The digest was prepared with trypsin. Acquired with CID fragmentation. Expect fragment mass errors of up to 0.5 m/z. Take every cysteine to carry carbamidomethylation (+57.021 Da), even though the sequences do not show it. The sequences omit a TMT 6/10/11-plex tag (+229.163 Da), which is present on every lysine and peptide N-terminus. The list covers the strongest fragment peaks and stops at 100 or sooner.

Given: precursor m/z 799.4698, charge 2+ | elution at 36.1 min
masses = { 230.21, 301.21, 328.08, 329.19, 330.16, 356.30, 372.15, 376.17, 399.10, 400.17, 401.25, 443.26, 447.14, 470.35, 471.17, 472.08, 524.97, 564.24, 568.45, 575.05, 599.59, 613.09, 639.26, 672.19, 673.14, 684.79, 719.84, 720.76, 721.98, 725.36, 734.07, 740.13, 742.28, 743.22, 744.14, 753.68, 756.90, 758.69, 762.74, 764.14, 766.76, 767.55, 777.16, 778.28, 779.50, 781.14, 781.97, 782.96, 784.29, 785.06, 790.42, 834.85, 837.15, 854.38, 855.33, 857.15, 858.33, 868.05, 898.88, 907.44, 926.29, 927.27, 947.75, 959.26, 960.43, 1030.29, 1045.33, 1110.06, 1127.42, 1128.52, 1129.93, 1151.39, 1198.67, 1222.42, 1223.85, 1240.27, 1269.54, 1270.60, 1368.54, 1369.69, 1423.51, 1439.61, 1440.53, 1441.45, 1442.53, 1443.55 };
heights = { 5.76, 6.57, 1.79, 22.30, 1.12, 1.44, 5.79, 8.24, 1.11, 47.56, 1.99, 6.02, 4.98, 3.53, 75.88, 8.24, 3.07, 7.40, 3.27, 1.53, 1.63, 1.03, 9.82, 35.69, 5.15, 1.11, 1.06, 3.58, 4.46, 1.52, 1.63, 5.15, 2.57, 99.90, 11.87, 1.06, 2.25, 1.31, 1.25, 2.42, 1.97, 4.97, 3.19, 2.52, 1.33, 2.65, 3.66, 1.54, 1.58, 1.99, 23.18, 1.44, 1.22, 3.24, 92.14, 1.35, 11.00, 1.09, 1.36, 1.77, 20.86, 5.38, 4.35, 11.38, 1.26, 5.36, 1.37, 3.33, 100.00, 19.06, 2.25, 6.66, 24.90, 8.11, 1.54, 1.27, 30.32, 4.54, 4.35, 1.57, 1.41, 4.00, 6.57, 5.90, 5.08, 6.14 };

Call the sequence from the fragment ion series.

Precursor m/z 799.4698 at 2+ works out to 1596.925 Da neutral mass.

y fragments, read from the C-terminus, starting with one water and one proton (19.018):
y1 376.17: +357.15 = K(+229.16)
y2 447.14: +70.97 = A
y4 672.19: +225.05 = a gap consistent with P + Q
y5 743.22: +71.03 = A
y6 858.33: +115.11 = D
y7 959.26: +100.93 = T
y8 1030.29: +71.03 = A
y9 1127.42: +97.13 = P
y10 1198.67: +71.25 = A
y11 1269.54: +70.87 = A
The last y ion falls 328.39 short of MH+, which corresponds to V with the terminal +229.16

Start at 1.007 (a proton) and follow the b series from the N-terminus:
b1 329.19: +328.18 = V with the terminal +229.16
b2 400.17: +70.98 = A
b3 471.17: +71.00 = A
b4 568.45: +97.28 = P
b5 639.26: +70.81 = A
b6 740.13: +100.87 = T
b7 855.33: +115.20 = D
b8 926.29: +70.96 = A
b10 1151.39: +225.10 = a gap consistent with P + Q
b11 1222.42: +71.03 = A
From the final b ion to the whole peptide (MH+ minus water): 357.50 = K(+229.16)

Combined: VAAPATDA[gap 225.10]AK. These steps give only the mass of each gap.

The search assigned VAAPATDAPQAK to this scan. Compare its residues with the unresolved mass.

Gap 225.10 -> PQ (225.111)
The whole peptide comes to 1596.924 Da, against 1596.925 measured.

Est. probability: 99%
Labelled peaks: 301.21 [a1]; 329.19 [b1]; 372.15 [a2]; 376.17 [y1]; 400.17 [b2]; 401.25 [b2 isotope]; 443.26 [a3]; 447.14 [y2]; 471.17 [b3]; 472.08 [b3 isotope]; 564.24 [y9 2+]; 568.45 [b4]; 639.26 [b5]; 672.19 [y4]; 673.14 [y4 isotope]; 740.13 [b6]; 743.22 [y5]; 744.14 [y5 isotope]; 790.42 [parent-H2O 2+]; 855.33 [b7]; 858.33 [y6]; 926.29 [b8]; 927.27 [b8 isotope]; 959.26 [y7]; 960.43 [y7 isotope]; 1030.29 [y8]; 1127.42 [y9]; 1128.52 [y9 isotope]; 1151.39 [b10]; 1198.67 [y10]; 1222.42 [b11]; 1269.54 [y11]; 1270.60 [y11 isotope]